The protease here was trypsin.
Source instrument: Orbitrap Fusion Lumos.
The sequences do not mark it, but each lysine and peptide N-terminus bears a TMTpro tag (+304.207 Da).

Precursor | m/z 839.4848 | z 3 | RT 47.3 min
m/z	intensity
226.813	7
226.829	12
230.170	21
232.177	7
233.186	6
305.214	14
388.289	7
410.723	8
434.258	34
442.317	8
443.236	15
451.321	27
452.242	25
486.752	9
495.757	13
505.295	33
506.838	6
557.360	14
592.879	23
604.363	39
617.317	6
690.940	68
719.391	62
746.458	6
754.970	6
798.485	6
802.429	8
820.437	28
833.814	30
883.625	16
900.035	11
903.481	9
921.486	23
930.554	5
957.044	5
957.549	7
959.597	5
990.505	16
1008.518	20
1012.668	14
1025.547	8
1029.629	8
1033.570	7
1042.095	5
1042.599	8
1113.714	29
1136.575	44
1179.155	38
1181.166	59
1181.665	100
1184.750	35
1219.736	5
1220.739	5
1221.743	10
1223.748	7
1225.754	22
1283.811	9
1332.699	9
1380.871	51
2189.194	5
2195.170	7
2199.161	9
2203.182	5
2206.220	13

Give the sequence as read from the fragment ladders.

Precursor neutral mass is 2515.433 Da (m/z 839.4848, charge state 3+).

y series from the C-terminal end, starting value H2O + H+ (19.018):
y1 451.321: +432.303 = K(+304.21)
y2 883.625: +432.304 = K(+304.21)
y3 1012.668: +129.043 = E
y4 1113.714: +101.046 = T
y5 1184.750: +71.036 = A
y6 1283.811: +99.061 = V
y7 1380.871: +97.060 = P
Beyond the last y ion, up to the whole peptide (MH+): 1135.57 = residues left unassigned

The b-ion series, read from the N-terminus, with a start of 1.007 (one proton):
b1 434.258: +433.251 = E with the terminal +304.21
b2 505.295: +71.037 = A
b3 604.363: +99.068 = V
b4 719.391: +115.028 = D
b5 820.437: +101.046 = T
b6 921.486: +101.049 = T
b7 1008.518: +87.032 = S
b8 1136.575: +128.057 = Q
b10 1332.699: +196.124 = a mass that would fit P + V

The sequence assigned to this spectrum is EAVDTTSQPVATEKK, and its computed mass is 2515.432 Da.

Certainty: secure, 99%
Peak annotations: 305.214 (intact tag), 434.258 (b1), 442.317 (y2++), 451.321 (y1), 505.295 (b2), 506.838 (y3++), 557.360 (y4++), 592.879 (y5++), 604.363 (b3), 690.940 (y7++), 719.391 (b4), 746.458 (y8-NH3++), 754.970 (y8++), 798.485 (y9++), 802.429 (b5-H2O), 820.437 (b5), 833.814 (prec-NH3+++), 883.625 (y2), 903.481 (b6-H2O), 921.486 (b6), 930.554 (PVATEK internal), 957.044 (y12++), 957.549 (y12++ M+1), 990.505 (b7-H2O), 1008.518 (b7), 1012.668 (y3), 1033.570 (b14++), 1042.095 (y14++), 1042.599 (y14++ M+1), 1113.714 (y4), 1136.575 (b8), 1184.750 (y5), 1283.811 (y6), 1332.699 (b10), 1380.871 (y7)